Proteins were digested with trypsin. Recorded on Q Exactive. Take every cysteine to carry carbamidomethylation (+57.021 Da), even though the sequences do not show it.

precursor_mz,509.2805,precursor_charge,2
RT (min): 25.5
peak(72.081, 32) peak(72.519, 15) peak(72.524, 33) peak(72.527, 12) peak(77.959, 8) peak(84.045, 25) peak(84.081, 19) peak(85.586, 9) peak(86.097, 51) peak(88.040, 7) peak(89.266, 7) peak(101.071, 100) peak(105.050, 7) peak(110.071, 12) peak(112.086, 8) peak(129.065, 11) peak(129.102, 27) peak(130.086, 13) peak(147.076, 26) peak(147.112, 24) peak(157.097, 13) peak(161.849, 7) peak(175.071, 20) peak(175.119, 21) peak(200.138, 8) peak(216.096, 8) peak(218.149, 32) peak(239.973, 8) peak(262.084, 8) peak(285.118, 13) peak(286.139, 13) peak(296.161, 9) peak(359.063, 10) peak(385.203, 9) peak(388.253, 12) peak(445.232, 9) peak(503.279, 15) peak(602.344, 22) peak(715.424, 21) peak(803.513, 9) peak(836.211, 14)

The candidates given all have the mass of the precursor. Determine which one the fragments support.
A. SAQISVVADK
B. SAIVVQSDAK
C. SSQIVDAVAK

C, SSQIVDAVAK.

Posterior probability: 99%
Annotation:
y_1 147.112
y_2 218.149
y_4 388.253
y_5 503.279
y_6 602.344
y_7 715.424
b_2 175.071
y_1-H2O 129.102
y_1-NH3 130.086
y_2-H2O 200.138
b_3-H2O 285.118
a_2 147.076
internal VDA 286.139
internal VDAV 385.203
immonium V 72.081
immonium Q-NH3 84.045
immonium K-NH3 84.081
immonium L/I 86.097
immonium D 88.040
immonium Q 101.071